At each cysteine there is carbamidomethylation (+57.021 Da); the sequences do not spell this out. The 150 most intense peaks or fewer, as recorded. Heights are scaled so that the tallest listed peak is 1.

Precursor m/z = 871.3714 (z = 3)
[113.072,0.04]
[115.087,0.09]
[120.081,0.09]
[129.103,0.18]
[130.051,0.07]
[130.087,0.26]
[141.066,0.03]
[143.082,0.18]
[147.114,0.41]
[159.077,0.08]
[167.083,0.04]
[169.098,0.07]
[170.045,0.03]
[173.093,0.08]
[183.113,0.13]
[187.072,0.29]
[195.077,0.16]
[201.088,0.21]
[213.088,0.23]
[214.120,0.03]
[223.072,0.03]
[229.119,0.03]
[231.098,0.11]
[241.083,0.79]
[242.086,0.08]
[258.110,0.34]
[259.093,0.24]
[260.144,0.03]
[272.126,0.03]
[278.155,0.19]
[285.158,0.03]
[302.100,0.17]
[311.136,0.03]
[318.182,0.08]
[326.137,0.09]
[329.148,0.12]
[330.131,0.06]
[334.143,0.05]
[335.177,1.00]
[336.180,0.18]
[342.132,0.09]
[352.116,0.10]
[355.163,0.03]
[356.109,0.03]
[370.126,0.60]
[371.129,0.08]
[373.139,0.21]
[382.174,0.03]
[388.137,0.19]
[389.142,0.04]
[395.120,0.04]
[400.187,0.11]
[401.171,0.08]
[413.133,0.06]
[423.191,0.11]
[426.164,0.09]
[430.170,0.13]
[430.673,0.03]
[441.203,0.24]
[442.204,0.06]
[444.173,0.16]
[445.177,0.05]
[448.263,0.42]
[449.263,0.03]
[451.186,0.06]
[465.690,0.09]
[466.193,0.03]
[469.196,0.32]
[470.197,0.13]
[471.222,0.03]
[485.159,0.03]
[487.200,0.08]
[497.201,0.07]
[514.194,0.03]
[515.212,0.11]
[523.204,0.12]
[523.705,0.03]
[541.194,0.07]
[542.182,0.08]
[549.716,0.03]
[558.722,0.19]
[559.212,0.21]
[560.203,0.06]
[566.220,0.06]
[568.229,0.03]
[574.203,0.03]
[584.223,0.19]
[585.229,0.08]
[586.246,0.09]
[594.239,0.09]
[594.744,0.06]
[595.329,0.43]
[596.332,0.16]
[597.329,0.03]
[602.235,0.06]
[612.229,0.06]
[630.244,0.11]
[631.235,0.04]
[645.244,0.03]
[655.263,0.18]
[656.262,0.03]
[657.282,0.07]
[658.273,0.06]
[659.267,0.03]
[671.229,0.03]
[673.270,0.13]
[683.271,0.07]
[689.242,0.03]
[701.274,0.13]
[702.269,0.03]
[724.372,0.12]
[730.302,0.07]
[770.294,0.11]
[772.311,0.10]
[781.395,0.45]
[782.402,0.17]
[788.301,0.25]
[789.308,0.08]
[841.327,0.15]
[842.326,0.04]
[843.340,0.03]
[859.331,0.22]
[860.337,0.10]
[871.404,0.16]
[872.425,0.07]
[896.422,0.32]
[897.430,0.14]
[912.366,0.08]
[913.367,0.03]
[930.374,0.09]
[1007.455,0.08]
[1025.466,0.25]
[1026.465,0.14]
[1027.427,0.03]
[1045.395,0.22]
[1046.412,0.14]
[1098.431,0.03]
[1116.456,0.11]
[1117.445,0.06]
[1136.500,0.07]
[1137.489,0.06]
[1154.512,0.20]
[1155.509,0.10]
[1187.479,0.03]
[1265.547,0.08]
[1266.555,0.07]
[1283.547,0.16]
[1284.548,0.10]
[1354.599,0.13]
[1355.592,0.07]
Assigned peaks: 147.114 y1; 278.155 y2; 335.177 y3; 448.263 y4; 595.329 y5; 724.372 y6; 781.395 y7; 896.422 y8; 1025.466 y9; 1154.512 y10; 1283.547 y11; 1354.599 y12; 259.093 b2; 388.137 b3; 487.200 b4; 602.235 b5; 673.270 b6; 788.301 b7; 859.331 b8; 930.374 b9; 1045.395 b10; 1187.479 b12; 129.103 y1-H2O; 130.087 y1-NH3; 260.144 y2-H2O; 1007.455 y9-H2O; 1136.500 y10-H2O; 1137.489 y10-NH3; 1265.547 y11-H2O; 241.083 b2-H2O; 370.126 b3-H2O; 469.196 b4-H2O; 584.223 b5-H2O; 655.263 b6-H2O; 770.294 b7-H2O; 841.327 b8-H2O; 912.366 b9-H2O; 1098.431 b11-H2O; 231.098 a2; 115.087 AA-CO internal; 143.082 AA internal; 159.077 DA-CO internal; 173.093 AE-CO internal; 187.072 DA internal; 201.088 AE internal; 214.120 AAA internal; 229.119 EV internal; 258.110 ADA internal; 272.126 AAE internal; 285.158 AAAA internal; 302.100 DAD internal; 318.182 FLG internal; 329.148 ADAA internal; 330.131 AEE internal; 334.143 GEF internal; 373.139 DADA internal; 401.171 VDAD internal; 120.081 imm. F; 242.086 b2-H2O iso1; 336.180 y3 iso1; 371.129 b3-H2O iso1; 389.142 b3 iso1; 449.263 y4 iso1; 470.197 b4-H2O iso1; 585.229 b5-H2O iso1; 596.332 y5 iso1; 656.262 b6-H2O iso1; 782.402 y7 iso1; 789.308 b7 iso1; 842.326 b8-H2O iso1; 860.337 b8 iso1; 897.430 y8 iso1; 913.367 b9-H2O iso1; 1026.465 y9 iso1; 1155.509 y10 iso1; 1266.555 y11-H2O iso1; 1284.548 y11 iso1; 1355.592 y12 iso1
Peptide: EEEVDADAADAAAAEEEDGEFLGMK, 99%
Modified residues: none; Formula: C107H162N26O48S; Calculated monoisotopic mass: 2611.0756 Da; Matched intensity: 71%; From protein: Protein YIPF3 (YIPF3, Q9GZM5); Position in protein: 59-83; Taxon: Homo sapiens; Residues whose order the peaks leave open: none

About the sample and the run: The sample material stems from Homo sapiens. The sample was digested using trypsin. These are HCD spectra.